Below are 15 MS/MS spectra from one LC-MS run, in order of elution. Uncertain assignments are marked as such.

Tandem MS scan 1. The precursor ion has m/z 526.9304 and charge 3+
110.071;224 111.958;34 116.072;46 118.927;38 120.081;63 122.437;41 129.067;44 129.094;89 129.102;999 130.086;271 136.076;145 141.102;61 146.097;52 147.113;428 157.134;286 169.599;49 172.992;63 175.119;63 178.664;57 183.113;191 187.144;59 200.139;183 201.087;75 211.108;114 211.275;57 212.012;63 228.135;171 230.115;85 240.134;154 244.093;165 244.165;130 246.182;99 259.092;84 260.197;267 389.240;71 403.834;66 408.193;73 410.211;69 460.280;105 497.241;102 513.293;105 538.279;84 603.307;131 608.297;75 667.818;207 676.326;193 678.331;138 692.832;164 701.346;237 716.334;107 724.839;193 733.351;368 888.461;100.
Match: INEEEKQTM[Oxidation]AEIK
Estimated confidence: very strong
Next best: none close
Modified residues: oxidation on M9 | Intensity explained: 52% | Bonds covered: 6 of 12 | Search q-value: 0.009 | Taxon: Diaphorina citri
Assignments: 129.102 = y1-H2O; 130.086 = y1-NH3; 147.113 = y1; 200.139 = a2; 211.108 = b2-NH3; 228.135 = b2; 260.197 = y2; 389.240 = y3; 460.280 = y4; 538.279 = y9-H2O^2+; 667.818 = y11-NH3^2+; 676.326 = y11^2+; 701.346 = y12-CH4SO^2+; 724.839 = y12-NH3^2+; 733.351 = y12^2+

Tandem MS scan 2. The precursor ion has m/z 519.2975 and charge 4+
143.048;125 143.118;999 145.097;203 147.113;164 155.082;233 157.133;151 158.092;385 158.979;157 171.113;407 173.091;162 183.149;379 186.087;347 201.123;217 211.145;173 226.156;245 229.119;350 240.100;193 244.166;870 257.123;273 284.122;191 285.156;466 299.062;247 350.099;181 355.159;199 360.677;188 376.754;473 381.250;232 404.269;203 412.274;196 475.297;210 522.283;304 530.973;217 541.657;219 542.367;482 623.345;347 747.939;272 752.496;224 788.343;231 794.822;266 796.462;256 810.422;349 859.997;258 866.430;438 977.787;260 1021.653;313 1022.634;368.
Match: AVNAAGPGEASKPTAPIVAKPK
Estimated confidence: strong
Next best: none close
Modified residues: none | Intensity explained: 42% | Bonds covered: 9 of 21 | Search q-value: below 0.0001 | Taxon: Diaphorina citri
Assignments: 143.118 = a2; 147.113 = y1; 171.113 = b2; 226.156 = y2-H2O; 244.166 = y2; 257.123 = internal NAA; 284.122 = internal PGE; 285.156 = b3; 355.159 = internal PGEA; 376.754 = y7^2+; 381.250 = internal APIV; 412.274 = y8^2+; 530.973 = y16^3+; 542.367 = y5; 859.997 = y18^2+

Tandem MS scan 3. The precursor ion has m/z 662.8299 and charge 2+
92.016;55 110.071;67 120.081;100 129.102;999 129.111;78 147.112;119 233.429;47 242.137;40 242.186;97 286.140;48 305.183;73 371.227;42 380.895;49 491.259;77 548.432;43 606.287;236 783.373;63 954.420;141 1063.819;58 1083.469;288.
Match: KLEQVAQFGC[Methylthio]R
Estimated confidence: weak
Next best: none close
Assignments: 120.081 = Imm-F; 242.186 = b2; 371.227 = b3; 954.420 = y8; 1083.469 = y9

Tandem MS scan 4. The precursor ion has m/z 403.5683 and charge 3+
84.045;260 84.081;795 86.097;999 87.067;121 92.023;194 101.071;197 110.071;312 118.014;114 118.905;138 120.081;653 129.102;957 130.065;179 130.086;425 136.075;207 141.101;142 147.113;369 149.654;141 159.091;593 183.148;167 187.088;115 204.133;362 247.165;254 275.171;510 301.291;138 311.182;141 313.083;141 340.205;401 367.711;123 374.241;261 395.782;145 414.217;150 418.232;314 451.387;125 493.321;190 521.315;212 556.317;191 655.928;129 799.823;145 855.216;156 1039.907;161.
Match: PGRPLWQVAGK
Estimated confidence: very strong
Next best: none close
Modified residues: none | Intensity explained: 60% | Bonds covered: 7 of 10 | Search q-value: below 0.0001 | Taxon: Diaphorina citri
Assignments: 84.045 = Imm-Q-NH3; 84.081 = Imm-K-NH3; 86.097 = Imm-L/I; 101.071 = Imm-Q; 129.102 = y1-H2O; 130.086 = y1-NH3; 147.113 = y1; 159.091 = Imm-W; 204.133 = y2; 275.171 = y3; 311.182 = b3; 374.241 = y4; 418.232 = b7^2+; 493.321 = a5; 521.315 = b5; 556.317 = y10^2+

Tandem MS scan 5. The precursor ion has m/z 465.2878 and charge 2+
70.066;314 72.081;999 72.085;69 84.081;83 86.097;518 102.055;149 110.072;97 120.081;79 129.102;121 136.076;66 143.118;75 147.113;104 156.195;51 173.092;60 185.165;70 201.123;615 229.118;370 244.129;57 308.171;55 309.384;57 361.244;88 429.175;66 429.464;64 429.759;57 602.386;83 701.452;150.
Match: VEVAVATLK
Estimated confidence: strong
Next best: none close
Modified residues: none | Intensity explained: 74% | Bonds covered: 4 of 8 | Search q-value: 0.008 | Taxon: Diaphorina citri
Assignments: 72.081 = Imm-V; 84.081 = Imm-K-NH3; 86.097 = Imm-L/I; 102.055 = Imm-E; 129.102 = y1-H2O; 147.113 = y1; 173.092 = internal AT; 201.123 = a2; 229.118 = b2; 361.244 = y3; 602.386 = y6; 701.452 = y7

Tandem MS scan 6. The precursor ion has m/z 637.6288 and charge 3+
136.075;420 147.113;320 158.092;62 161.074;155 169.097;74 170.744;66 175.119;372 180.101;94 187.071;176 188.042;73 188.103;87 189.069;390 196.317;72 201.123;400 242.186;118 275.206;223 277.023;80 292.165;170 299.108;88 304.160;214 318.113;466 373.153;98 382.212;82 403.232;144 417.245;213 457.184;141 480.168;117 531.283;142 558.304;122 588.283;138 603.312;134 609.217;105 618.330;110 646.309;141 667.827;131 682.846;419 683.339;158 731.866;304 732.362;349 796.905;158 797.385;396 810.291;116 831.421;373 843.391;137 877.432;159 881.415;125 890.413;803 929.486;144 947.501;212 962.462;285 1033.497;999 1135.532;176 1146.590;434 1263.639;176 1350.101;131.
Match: MGEMGAAKEEEYFYKK
Estimated confidence: very strong
Next best: none close
Modified residues: none | Intensity explained: 38% | Bonds covered: 10 of 15 | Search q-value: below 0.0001 | Taxon: Diaphorina citri
Assignments: 136.075 = Imm-Y; 147.113 = y1; 161.074 = a2; 189.069 = b2; 275.206 = y2; 318.113 = b3; 667.827 = y10^2+; 731.866 = y12^2+; 732.362 = y12^2+ M+1; 797.385 = y13^2+; 877.432 = y6; 881.415 = y15-H2O^2+; 890.413 = y15^2+; 1135.532 = y8; 1263.639 = y9
Looks chimeric with: KLAMVEADLER/2 at m/z 637.84, with 175.119 = y1; 242.186 = b2; 304.160 = y2; 417.245 = y3; 603.312 = y5; 831.421 = y7; 962.462 = y8; 1033.497 = y9

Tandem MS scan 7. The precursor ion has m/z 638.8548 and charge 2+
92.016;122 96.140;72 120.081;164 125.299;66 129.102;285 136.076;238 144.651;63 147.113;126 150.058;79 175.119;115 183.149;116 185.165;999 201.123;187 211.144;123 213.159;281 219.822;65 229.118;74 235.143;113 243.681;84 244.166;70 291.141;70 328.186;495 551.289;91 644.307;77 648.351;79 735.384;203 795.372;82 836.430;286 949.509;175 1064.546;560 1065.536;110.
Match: VIDLTSSSDVIK
Estimated confidence: very strong
Next best: none close
Modified residues: none | Intensity explained: 66% | Bonds covered: 6 of 11 | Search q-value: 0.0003 | Taxon: Diaphorina citri
Assignments: 129.102 = y1-H2O; 147.113 = y1; 185.165 = a2; 201.123 = internal ID-CO; 213.159 = b2; 229.118 = internal ID; 328.186 = b3; 648.351 = y6; 735.384 = y7; 836.430 = y8; 949.509 = y9; 1064.546 = y10

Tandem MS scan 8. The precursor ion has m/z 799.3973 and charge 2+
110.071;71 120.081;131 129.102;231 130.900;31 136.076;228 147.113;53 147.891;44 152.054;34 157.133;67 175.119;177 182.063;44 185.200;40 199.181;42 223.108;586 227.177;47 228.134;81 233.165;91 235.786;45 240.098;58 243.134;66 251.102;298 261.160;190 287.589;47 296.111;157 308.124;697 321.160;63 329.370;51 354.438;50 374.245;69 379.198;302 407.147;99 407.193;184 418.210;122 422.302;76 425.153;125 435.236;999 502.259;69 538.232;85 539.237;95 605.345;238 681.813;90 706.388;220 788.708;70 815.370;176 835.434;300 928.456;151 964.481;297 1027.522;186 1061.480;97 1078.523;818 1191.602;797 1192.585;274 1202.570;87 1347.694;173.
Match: SYGVLNEETGIPYR
Estimated confidence: very strong
Next best: none close
Modified residues: none | Intensity explained: 67% | Bonds covered: 10 of 13 | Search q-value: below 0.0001 | Taxon: Diaphorina citri
Assignments: 136.076 = Imm-Y; 175.119 = y1; 223.108 = a2; 228.134 = internal LN; 251.102 = b2; 308.124 = b3; 321.160 = y2-NH3; 379.198 = a4; 407.193 = b4; 418.210 = y3-NH3; 435.236 = y3; 605.345 = y5; 706.388 = y6; 835.434 = y7; 964.481 = y8; 1061.480 = y9-NH3; 1078.523 = y9; 1191.602 = y10; 1347.694 = y12

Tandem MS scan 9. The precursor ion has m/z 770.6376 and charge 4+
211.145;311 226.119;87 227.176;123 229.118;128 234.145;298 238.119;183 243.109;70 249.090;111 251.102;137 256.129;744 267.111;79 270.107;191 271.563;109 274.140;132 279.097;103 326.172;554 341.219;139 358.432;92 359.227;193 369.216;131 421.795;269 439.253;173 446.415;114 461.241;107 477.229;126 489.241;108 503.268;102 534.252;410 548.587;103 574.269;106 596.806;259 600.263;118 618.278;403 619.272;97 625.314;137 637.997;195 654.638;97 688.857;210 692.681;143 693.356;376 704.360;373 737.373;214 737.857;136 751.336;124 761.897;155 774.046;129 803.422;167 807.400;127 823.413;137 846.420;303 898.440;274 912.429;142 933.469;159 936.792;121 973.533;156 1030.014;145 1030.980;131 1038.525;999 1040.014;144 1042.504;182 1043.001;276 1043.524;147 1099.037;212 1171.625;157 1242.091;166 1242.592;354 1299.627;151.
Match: VSSLPIDYEPSSISLDHEHGLVAVGGADSK
Estimated confidence: strong
Next best: none close
Modified residues: none | Intensity explained: 49% | Bonds covered: 12 of 29 | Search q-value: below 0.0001 | Taxon: Diaphorina citri
Assignments: 234.145 = y2; 256.129 = b3-H2O; 274.140 = b3; 326.172 = internal PID; 341.219 = internal GLVA; 369.216 = b4-H2O; 439.253 = internal LPID; 477.229 = y5; 534.252 = y6; 618.278 = internal PIDYE; 688.857 = y14^2+; 692.681 = y21^3+; 704.360 = y8; 737.857 = y15-NH3^2+; 803.422 = y9; 846.420 = y17^2+; 898.440 = y26^3+; 973.533 = y11; 1030.014 = y21-NH3^2+; 1038.525 = y21^2+; 1242.091 = y24^2+; 1242.592 = y24^2+ M+1

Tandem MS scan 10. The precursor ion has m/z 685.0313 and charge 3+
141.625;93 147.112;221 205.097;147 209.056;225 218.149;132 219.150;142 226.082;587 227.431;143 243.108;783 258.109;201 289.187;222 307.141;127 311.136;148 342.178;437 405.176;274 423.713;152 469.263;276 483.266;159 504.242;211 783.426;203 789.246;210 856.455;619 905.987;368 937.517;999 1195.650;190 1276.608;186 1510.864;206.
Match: NQVFGEAIKEPGFTFVAAK
Estimated confidence: strong
Next best: none close
Modified residues: none | Intensity explained: 69% | Bonds covered: 6 of 18 | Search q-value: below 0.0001 | Taxon: Diaphorina citri
Assignments: 147.112 = y1; 205.097 = internal FG; 218.149 = y2; 226.082 = b2-NH3; 243.108 = b2; 258.109 = internal GEA; 289.187 = y3; 342.178 = b3; 405.176 = internal FGEA; 469.263 = y9^2+; 856.455 = y16^2+; 905.987 = y17^2+; 937.517 = y9

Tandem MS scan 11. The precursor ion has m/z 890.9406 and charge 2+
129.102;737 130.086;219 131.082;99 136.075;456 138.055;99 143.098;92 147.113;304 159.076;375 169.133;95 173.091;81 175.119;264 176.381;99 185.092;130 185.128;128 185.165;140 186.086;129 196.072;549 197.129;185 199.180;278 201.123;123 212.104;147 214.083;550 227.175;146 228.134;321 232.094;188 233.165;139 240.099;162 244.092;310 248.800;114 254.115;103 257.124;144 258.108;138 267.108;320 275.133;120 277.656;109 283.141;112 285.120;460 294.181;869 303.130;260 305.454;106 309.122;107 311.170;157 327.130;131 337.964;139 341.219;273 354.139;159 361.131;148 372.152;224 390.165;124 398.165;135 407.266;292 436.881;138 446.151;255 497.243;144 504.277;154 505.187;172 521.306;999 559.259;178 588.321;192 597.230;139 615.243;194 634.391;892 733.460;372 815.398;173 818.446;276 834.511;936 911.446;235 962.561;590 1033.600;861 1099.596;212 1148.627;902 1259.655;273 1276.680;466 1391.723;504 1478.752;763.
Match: GSSASDQDAQTVINLFK
Estimated confidence: very strong
Next best: none close
Modified residues: none | Intensity explained: 67% | Bonds covered: 14 of 16 | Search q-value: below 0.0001 | Taxon: Diaphorina citri
Assignments: 129.102 = y1-H2O; 130.086 = y1-NH3; 131.082 = internal SA-CO; 147.113 = y1; 159.076 = internal SA; 201.123 = internal TV; 214.083 = b3-H2O; 228.134 = internal IN; 232.094 = b3; 244.092 = internal DQ; 275.133 = a4; 285.120 = b4-H2O; 294.181 = y2; 303.130 = b4; 341.219 = internal INL; 372.152 = b5-H2O; 390.165 = b5; 407.266 = y3; 446.151 = internal SDQD; 504.277 = y4-NH3; 505.187 = b6; 521.306 = y4; 615.243 = b7-H2O; 634.391 = y5; 733.460 = y6; 834.511 = y7; 962.561 = y8; 1033.600 = y9; 1148.627 = y10; 1259.655 = y11-NH3; 1276.680 = y11; 1391.723 = y12; 1478.752 = y13

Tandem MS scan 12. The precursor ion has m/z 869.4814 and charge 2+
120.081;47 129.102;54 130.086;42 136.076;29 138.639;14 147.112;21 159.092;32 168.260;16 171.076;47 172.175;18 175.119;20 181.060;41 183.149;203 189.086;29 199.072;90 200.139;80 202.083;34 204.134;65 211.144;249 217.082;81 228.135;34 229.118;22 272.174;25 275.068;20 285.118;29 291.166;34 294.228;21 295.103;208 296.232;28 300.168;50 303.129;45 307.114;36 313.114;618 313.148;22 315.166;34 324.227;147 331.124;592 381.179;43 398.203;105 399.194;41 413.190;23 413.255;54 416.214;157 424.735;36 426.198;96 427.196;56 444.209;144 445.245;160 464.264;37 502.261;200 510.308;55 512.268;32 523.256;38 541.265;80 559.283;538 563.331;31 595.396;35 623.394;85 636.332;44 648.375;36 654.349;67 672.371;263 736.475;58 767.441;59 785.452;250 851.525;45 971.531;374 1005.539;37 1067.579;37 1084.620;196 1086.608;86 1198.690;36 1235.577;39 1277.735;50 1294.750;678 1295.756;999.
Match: ESNLPIIWLLGGPGSGK
Estimated confidence: very strong
Next best: none close
Modified residues: none | Intensity explained: 84% | Bonds covered: 14 of 16 | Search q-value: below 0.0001 | Taxon: Diaphorina citri
Assignments: 129.102 = y1-H2O; 130.086 = y1-NH3; 147.112 = y1; 159.092 = Imm-W; 183.149 = internal LP-CO; 189.086 = a2; 199.072 = b2-H2O; 200.139 = internal NL-CO; 202.083 = internal SN; 204.134 = y2; 211.144 = internal LP; 217.082 = b2; 228.135 = internal NL; 272.174 = internal IW-CO; 291.166 = y3; 300.168 = internal IW; 303.129 = a3; 313.114 = b3-H2O; 315.166 = internal SNL; 324.227 = internal LPI; 331.124 = b3; 413.255 = internal IIW; 416.214 = a4; 426.198 = b4-H2O; 444.209 = b4; 445.245 = y5; 502.261 = y6; 510.308 = internal PIIW; 523.256 = b5-H2O; 541.265 = b5; 559.283 = y7; 623.394 = internal PIIWL; 636.332 = b6-H2O; 654.349 = b6; 672.371 = y8; 736.475 = internal PIIWLL; 785.452 = y9; 971.531 = y10; 1067.579 = y11-NH3; 1084.620 = y11; 1277.735 = y13-NH3; 1294.750 = y13; 1295.756 = y13 M+1

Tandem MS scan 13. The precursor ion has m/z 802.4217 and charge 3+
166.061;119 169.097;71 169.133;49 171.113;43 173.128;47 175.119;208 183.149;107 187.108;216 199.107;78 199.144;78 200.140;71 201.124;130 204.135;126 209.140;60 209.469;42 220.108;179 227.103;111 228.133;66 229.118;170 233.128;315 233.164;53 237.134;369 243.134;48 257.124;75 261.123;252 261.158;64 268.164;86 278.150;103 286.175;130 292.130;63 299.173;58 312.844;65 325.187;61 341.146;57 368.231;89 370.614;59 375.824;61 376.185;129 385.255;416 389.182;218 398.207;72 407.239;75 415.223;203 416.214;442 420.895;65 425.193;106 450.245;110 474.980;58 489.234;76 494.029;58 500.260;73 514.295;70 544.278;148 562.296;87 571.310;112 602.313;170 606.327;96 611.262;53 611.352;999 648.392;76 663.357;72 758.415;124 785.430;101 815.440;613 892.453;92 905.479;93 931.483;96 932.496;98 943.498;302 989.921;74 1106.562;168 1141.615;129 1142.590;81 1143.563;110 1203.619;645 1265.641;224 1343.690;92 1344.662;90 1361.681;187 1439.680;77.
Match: VHGLLGAHNLEPYLDFTLPNGK
Estimated confidence: strong
Next best: none close
Modified residues: none | Intensity explained: 28% | Bonds covered: 8 of 21 | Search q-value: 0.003 | Taxon: Diaphorina citri
Assignments: 187.108 = y2-NH3; 204.135 = y2; 209.140 = a2; 237.134 = b2; 325.187 = internal LPN; 376.185 = internal LDF; 398.207 = y4-NH3; 407.239 = b4; 415.223 = y4; 450.245 = b9^2+; 489.234 = internal PYLD; 562.296 = b11-H2O^2+; 571.310 = b11^2+; 611.352 = y6-H2O; 648.392 = b7; 758.415 = y7-H2O; 785.430 = b8; 1141.615 = b11

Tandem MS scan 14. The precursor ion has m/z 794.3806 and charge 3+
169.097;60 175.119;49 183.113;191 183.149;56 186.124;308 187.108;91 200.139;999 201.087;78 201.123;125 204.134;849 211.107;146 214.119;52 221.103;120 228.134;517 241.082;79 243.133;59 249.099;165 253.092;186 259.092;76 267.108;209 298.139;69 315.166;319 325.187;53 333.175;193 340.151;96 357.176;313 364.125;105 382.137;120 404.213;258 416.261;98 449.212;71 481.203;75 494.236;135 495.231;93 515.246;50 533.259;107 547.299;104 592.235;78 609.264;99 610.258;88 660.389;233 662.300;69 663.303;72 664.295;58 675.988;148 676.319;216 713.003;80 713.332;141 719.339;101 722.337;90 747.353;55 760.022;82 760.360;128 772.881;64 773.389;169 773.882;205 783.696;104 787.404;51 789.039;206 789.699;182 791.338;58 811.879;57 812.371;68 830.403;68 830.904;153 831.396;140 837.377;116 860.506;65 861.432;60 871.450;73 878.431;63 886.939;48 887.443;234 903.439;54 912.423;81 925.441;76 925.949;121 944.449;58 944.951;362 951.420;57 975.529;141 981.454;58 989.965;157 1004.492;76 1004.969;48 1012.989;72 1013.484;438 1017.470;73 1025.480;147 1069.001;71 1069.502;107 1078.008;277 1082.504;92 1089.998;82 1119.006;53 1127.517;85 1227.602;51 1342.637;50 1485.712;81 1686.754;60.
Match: NLEHDIDNIREQLEEEAEGK
Estimated confidence: very strong
Next best: none close
Modified residues: none | Intensity explained: 43% | Bonds covered: 13 of 19 | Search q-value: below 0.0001 | Taxon: Diaphorina citri
Assignments: 186.124 = y2-H2O; 187.108 = y2-NH3; 200.139 = a2; 204.134 = y2; 211.107 = b2-NH3; 228.134 = b2; 315.166 = y3-H2O; 333.175 = y3; 340.151 = b3-NH3; 357.176 = b3; 364.125 = internal EHD-H2O; 382.137 = internal EHD; 404.213 = y4; 481.203 = internal HDID; 494.236 = b4; 515.246 = y5-H2O; 533.259 = y5; 592.235 = b5-NH3; 609.264 = b5; 662.300 = y6; 722.337 = b6; 772.881 = y13^2+; 791.338 = y7; 830.403 = y14^2+; 837.377 = b7; 878.431 = y15-NH3^2+; 886.939 = y15^2+; 944.449 = y16^2+; 951.420 = b8; 1012.989 = y17^2+; 1069.001 = y18-NH3^2+; 1069.502 = y18-NH3^2+ M+1

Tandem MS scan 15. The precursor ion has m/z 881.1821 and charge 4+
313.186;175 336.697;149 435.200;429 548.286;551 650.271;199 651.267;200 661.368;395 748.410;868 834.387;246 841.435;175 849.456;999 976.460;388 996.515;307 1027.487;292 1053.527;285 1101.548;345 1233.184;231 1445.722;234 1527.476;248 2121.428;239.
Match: KLADQC[Methylthio]TGLQGFLIFHSFGGGTGSGFTSLLMER
Estimated confidence: strong
Next best: none close
Modified residues: methylthio (MMTS) blocking on C6 | Intensity explained: 63% | Bonds covered: 9 of 32 | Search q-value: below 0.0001
Assignments: 435.200 = y3; 548.286 = y4; 661.368 = y5; 748.410 = y6; 841.435 = b15^2+; 849.456 = y7; 976.460 = b9; 996.515 = y8; 1053.527 = y9

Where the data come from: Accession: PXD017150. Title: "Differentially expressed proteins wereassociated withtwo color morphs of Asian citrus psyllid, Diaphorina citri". Sample source (organism): Diaphorina citri. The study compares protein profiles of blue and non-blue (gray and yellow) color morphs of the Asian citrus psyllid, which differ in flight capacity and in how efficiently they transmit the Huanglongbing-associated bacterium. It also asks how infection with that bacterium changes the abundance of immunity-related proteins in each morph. Proteolysis was carried out with trypsin. The peptides were measured on Q Exactive.